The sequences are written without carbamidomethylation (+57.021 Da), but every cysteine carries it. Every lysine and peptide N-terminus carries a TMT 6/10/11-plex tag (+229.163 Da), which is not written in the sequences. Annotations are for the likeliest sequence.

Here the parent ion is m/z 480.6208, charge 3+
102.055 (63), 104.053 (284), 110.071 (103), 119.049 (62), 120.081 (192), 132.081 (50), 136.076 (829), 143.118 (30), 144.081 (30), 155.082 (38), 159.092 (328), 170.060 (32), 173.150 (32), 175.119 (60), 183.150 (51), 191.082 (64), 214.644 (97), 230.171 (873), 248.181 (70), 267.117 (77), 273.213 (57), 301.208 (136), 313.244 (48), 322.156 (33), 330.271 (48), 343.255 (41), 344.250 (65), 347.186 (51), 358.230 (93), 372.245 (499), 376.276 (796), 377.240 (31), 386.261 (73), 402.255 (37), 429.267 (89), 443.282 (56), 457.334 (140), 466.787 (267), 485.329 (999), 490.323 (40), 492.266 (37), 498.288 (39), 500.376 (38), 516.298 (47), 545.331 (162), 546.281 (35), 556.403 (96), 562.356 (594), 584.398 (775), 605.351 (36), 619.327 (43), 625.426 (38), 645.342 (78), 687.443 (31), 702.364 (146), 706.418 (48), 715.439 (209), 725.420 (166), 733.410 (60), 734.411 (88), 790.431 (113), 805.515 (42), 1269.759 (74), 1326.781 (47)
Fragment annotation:
- 376.276: y1
- 562.356: y2
- 725.420: y3
- 301.208: b1
- 372.245: b2
- 485.329: b3
- 584.398: b4
- 715.439: b5
- 545.331: y2-17
- 273.213: a1
- 344.250: a2
- 457.334: a3
- 556.403: a4
- 687.443: a5
- 104.053: M immonium
- 136.076: Y immonium
- 159.092: W immonium
- 230.171: tag ion
Possible peptides: {"AALVMYWK": "high"}
PTMs: only the fixed ones
Elemental formula: C64[13C]8H112N12[15N]2O14S
Monoisotopic mass: 1438.8412 Da
Mass error: -0.5 ppm
Bonds covered: 7 of 7
Protein's organism: Homo sapiens
Measured neutral mass: 1438.841 Da
Stretches of unproven order: none

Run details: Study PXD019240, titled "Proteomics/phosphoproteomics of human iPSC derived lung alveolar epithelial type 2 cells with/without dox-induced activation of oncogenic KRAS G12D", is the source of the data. The biological source of the sample is Homo sapiens. Sample details: strain: iPSC line with NKX2-1 GFP and SFTPC tdTomato reporters; material: iPSC-derived alveolar epithelial type 2 cells; genotype: doxycycline-inducible KRAS G12D in AAVS1; extract: whole proteome; tmt mix: doxycycline vs vehicle. The enzyme used for digestion was trypsin. What were the spectra measured on? Q Exactive HF-X. The software merged each recognised isotope cluster into one peak at charge 1.